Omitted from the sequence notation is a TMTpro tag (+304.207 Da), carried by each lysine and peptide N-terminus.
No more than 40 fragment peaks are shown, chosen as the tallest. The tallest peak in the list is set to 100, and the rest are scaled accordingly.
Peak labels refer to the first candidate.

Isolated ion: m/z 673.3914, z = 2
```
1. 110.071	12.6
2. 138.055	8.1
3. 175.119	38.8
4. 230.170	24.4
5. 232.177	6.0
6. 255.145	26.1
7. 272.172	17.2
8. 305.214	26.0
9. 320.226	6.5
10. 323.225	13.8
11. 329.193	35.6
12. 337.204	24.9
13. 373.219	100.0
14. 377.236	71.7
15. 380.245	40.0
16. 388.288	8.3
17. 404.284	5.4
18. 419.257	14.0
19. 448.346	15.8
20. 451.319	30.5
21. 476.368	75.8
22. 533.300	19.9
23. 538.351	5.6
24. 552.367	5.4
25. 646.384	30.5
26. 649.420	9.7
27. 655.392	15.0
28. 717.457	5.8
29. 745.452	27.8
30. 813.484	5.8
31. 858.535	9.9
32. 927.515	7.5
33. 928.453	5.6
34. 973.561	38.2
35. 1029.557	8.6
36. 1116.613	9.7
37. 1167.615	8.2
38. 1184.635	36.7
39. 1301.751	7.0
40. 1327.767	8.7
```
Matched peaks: 175.119 (y1) | 272.172 (y2) | 373.219 (y3) | 813.484 (y7) | 419.257 (b1) | 533.300 (b2) | 646.384 (b3) | 745.452 (b4) | 858.535 (b5) | 973.561 (b6) | 255.145 (y2-NH3) | 717.457 (a4) | 305.214 (tag ion)
Sequences that fit:
#1 NNLVIDTPR 99%
Precursor mass error: -0.3 ppm; Intensity explained: 42%; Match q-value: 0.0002

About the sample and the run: Source organism: Mus musculus. Sample conditions: strain: C57BL/6J; genotype: wild type; mixed in run: ages 6, 15, 24 and 30 months. Cleavage enzyme: trypsin. Acquisition instrument: Orbitrap Fusion Lumos.